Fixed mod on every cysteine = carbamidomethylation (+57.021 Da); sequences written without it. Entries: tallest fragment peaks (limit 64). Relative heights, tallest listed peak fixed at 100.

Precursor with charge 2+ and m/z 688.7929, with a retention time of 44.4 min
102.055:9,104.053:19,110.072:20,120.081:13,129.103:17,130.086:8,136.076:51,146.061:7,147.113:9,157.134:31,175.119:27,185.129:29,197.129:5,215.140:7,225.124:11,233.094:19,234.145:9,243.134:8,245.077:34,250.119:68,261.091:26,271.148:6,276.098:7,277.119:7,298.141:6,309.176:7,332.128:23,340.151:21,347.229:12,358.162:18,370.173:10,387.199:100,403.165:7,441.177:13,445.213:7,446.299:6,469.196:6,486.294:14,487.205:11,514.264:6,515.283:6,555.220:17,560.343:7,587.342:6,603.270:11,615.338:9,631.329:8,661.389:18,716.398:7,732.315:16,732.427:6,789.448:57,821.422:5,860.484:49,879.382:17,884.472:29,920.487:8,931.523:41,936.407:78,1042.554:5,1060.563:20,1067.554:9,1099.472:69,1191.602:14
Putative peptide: NYYGFETDPDR, probability 0.99
Molecular formula: C61H81N15O22; Monoisotopic mass: 1375.5681 Da; Matched intensity: 42%; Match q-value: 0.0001
Peak labels: 102.06 imm(E); 120.08 imm(F); 136.08 imm(Y); 175.12 y1; 250.12 a2; 261.09 b2-NH3; 277.12 internal FE; 370.17 y3-NH3; 387.20 y3; 441.18 b3; 603.27 y5; 732.32 y6; 879.38 y7; 936.41 y8; 1099.47 y9
Probably co-isolated: AIMEAAGATNVLSK, 2+, precursor 688.37. Ions: 147.11 y1; 185.13 b2; 234.15 y2; 347.23 y3; 445.21 b4; 446.30 y4; 560.34 y5; 661.39 y6; 732.43 y7; 789.45 y8; 860.48 y9; 931.52 y10; 1060.56 y11; 1191.60 y12

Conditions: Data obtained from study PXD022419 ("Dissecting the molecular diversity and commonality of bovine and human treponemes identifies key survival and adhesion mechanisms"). The sample: organism: Treponema phagedenis; material: cell pellet. Digestion protease: trypsin. Run on Q Exactive.